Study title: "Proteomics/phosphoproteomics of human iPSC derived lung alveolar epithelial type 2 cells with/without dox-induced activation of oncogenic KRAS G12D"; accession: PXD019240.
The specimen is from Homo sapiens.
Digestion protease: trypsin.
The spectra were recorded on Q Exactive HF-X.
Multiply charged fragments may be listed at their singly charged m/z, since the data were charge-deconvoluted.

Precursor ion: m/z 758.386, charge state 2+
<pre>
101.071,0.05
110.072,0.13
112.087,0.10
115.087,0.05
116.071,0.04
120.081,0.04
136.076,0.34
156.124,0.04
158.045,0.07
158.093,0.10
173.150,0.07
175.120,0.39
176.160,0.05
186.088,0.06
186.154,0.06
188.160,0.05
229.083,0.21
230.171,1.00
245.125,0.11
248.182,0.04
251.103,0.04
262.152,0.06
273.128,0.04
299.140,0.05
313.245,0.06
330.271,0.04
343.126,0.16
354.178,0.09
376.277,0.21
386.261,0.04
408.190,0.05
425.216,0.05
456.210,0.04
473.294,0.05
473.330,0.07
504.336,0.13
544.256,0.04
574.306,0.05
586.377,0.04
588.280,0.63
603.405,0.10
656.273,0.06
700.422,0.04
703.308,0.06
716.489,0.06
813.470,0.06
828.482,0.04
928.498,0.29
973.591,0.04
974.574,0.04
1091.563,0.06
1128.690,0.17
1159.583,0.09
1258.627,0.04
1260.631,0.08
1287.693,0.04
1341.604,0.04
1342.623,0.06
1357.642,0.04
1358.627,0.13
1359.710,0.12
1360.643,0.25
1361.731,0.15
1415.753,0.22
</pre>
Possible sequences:
1. [+229.1629]-GANLK[+100.0160]DYYSR | 0.85
PTMs: a TMT 6/10/11-plex tag on the N-terminus and succinylation on K5
Monoisotopic mass: 1514.7568 Da
Bond coverage: 5 of 9
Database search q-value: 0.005
Protein match: ATP-dependent RNA helicase A (DHX9, Q08211)
Location: 142-151
Species: Homo sapiens
Measured neutral mass: 1514.757 Da
Residues the ladder does not order: G1-K5
Fragment ions: tag ion at 230.171, y4+ at 588.280, y1+ at 175.120, Imm-Y at 136.076, b6+ at 928.498, y2-NH3+ at 245.125, y1-NH3+ at 158.093, Imm-R-NH3 at 112.087, b7+ at 1091.563, b5+ at 813.470, y2+ at 262.152, y5+ at 703.308, y3-NH3+ at 408.190, y3+ at 425.216